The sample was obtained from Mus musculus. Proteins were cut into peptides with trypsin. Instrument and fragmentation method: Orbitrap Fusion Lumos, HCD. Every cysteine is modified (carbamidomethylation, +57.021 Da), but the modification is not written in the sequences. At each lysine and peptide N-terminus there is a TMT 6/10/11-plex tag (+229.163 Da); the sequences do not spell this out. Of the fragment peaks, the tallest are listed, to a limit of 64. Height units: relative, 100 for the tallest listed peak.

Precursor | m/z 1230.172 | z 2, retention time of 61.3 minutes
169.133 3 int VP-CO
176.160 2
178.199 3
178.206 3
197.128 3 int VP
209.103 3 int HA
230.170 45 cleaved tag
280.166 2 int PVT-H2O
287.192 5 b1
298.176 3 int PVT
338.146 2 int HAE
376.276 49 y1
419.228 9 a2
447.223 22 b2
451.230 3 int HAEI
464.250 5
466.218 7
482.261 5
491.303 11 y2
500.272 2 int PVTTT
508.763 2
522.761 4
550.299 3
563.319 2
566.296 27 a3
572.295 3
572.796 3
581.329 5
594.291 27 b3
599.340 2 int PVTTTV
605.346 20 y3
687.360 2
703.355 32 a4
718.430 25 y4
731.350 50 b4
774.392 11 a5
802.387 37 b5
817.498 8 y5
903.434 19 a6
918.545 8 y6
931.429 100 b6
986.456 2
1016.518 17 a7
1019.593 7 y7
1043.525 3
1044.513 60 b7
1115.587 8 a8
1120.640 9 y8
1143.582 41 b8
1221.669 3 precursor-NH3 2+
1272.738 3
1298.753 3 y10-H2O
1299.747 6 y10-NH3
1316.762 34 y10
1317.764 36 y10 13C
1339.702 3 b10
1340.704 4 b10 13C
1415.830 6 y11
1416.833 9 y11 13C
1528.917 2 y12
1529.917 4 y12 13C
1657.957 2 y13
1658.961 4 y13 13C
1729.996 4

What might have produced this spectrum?
#1 GCFHAEIVPVTTTVLNDK: confident

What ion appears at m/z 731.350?
mz=731.350; ion=b4; description=the first 4 residues (GCFH), charge 1+

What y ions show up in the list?
y1, y2, y3, y4, y5, y6, y7, y8, y10, y11, y12 and y13.

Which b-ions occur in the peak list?
b1, b2, b3, b4, b5, b6, b7, b8 and b10.